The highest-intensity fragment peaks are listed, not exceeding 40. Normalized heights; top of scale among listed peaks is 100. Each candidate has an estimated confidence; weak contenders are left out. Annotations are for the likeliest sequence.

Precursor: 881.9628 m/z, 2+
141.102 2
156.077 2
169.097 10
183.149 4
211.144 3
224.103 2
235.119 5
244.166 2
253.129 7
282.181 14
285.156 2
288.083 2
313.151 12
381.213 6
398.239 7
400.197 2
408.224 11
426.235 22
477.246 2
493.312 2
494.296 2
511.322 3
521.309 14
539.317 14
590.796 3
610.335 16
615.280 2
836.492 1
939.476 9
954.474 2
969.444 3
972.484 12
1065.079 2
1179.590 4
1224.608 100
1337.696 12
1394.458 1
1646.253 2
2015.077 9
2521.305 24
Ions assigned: 141.102 [PA-CO internal], 156.077 [y1], 169.097 [PA internal], 183.149 [LP-CO internal], 211.144 [LP internal], 224.103 [b3-H2O], 235.119 [y2-H2O], 253.129 [y2], 282.181 [PAL internal], 285.156 [a4], 313.151 [b4], 398.239 [a5], 400.197 [y3], 408.224 [b5-H2O], 426.235 [b5], 511.322 [a6], 521.309 [b6-H2O], 539.317 [b6], 610.335 [y5], 615.280 [PSTPTM internal], 939.476 [y8], 1224.608 [y11], 1337.696 [y12]
Assignment: GSPALLPSTPTMPLFPH
Estimated probability: 99%
PTMs: none; Chemical formula: C82H127N19O22S; Theoretical neutral mass: 1761.9124 Da; Explained intensity: 78%; Bond coverage: 8 of 16; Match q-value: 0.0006; Cleavage: one end was not made by the enzyme; Stretches of unproven order: G1-A4, P7-T9, P10-M12, P13-L14

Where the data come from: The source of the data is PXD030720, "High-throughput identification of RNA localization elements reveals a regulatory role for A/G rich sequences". Species: Mus musculus. The study identifies RNA sequence elements in mouse 3′ UTRs that direct transcripts to neurites, using a massively parallel reporter assay in neuronal cell lines. Proteins binding the identified localization elements were found by pull-down with desthiobiotinylated RNA probes from lysates of differentiated CAD or N2a cells, followed by LC-MS/MS. Recorded for this sample: material: RNA pull-down eluate from differentiated neuronal cell lysate; extract: desthiobiotinylated RNA affinity purification. Enzyme: trypsin. Instrument used: Q Exactive HF. Fragment peaks have been charge-reduced to 1+ wherever their charge could be determined.